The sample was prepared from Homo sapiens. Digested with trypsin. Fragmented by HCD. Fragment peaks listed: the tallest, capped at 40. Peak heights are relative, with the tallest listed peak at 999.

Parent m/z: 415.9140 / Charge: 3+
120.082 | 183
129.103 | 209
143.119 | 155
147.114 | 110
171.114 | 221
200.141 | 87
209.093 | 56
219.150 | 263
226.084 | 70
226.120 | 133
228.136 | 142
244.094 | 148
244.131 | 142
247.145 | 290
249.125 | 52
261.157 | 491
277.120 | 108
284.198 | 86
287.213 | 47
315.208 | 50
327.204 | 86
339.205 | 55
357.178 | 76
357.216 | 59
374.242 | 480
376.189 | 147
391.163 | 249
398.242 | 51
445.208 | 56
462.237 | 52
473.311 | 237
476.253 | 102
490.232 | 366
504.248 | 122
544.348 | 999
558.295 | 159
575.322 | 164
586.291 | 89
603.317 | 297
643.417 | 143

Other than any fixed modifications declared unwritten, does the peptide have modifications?
Negative.

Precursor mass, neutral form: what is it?
Result 1244.720 Da; calc: (m/z − 1.00728) × 3.

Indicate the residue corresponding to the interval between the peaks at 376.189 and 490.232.
Subtraction gives 114.043, which matches the residue mass of asparagine (N) (114.043).

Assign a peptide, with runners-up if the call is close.
VFENIVAVLNK
Probability correct: 0.99

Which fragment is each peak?
147.114: y1, 261.157: y2, 374.242: y3, 473.311: y4, 544.348: y5, 643.417: y6, 247.145: b2, 376.189: b3, 490.232: b4, 603.317: b5, 129.103: y1-18, 244.131: y2-17, 357.216: y3-17, 586.291: b5-17, 219.150: a2, 462.237: a4, 575.322: a5, 143.119: internal VA-28, 171.114: internal VA, 200.141: internal NI-28, 226.084: internal EN-18, 228.136: internal NI, 244.094: internal EN, 249.125: internal FE-28, 277.120: internal FE, 284.198: internal IVA, 327.204: internal NIV, 357.178: internal ENI, 391.163: internal FEN, 398.242: internal NIVA, 504.248: internal FENI, 120.082: immonium F

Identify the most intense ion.
m/z 544.348 = y5; the last 5 residues (AVLNK), charge 1+.

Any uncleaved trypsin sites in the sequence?
No missed cleavages.

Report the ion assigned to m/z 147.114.
m/z 147.114 is y1: the last residue (K), charge 1+.

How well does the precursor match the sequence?
m/z (calc) = 415.9116; error = +5.8 ppm.